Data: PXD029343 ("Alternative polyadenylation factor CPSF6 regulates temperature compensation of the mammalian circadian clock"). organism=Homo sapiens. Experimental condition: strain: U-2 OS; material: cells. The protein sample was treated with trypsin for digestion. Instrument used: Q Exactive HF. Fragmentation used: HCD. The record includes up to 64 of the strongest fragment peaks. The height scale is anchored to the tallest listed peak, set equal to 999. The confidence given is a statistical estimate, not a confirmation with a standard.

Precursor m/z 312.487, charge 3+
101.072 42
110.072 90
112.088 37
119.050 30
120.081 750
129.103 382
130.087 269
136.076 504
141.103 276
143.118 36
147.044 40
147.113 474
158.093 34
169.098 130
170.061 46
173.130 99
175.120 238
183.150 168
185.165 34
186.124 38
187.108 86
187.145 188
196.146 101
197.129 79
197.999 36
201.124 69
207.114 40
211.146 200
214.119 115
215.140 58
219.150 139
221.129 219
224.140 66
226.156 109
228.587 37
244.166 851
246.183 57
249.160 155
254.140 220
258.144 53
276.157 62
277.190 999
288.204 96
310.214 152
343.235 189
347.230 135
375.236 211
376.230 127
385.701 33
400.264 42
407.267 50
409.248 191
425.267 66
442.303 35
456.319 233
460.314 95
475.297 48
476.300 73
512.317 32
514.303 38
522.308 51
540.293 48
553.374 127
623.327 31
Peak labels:
  175.120 y1
  288.204 y2
  425.267 y3
  540.293 y4
  158.093 y1-NH3
  623.327 y5-CH4SO
  221.129 a2
  110.072 H immonium
  112.088 R-NH3 immonium
  120.081 F immonium
What it could be: {"TFM(ox)DHLR": 0.70, "something unlisted": 0.30}